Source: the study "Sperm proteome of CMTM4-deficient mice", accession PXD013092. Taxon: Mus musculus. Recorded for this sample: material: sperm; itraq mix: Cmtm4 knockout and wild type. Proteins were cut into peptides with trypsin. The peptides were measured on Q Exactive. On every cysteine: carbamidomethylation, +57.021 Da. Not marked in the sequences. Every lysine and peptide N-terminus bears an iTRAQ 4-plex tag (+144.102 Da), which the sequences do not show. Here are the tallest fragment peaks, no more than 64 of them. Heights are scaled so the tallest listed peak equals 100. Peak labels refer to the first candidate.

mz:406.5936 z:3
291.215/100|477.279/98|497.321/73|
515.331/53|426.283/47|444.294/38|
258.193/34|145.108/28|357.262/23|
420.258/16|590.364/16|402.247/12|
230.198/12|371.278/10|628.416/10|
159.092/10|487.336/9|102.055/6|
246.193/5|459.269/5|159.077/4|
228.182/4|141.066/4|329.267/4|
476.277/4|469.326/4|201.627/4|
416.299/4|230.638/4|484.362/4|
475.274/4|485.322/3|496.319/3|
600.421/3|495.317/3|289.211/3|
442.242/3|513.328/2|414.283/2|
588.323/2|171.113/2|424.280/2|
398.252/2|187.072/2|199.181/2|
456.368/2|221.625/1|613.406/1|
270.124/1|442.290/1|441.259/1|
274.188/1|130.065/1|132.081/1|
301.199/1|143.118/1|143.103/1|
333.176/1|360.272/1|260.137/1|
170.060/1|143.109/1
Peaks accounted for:
y1	291.215
y3	477.279
b4-18	497.321
b4	515.331
b3-18	426.283
b3	444.294
b1	258.193
tag ion	145.108
b2	357.262
y2	420.258
y4	590.364
y2-18	402.247
a1	230.198
b5	628.416
a4	487.336
imm(E)	102.055
y3-18	459.269
internal SA	159.077
internal SA-18	141.066
a2	329.267
y2-18^2	201.627
a3	416.299
a5	600.421
internal LG	171.113
internal GE	187.072
y1-17	274.188
internal LG-28	143.118
Sequence: LVSALLGEK
Match confidence: 99%
Alternative assignments: -
Modified residues: only the fixed ones | Calculated monoisotopic mass: 1216.7635 Da | Precursor error: -3.7 ppm | Matched intensity: 86% | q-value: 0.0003 | Measured neutral mass: 1216.759 Da | Order not shown by the fragments: none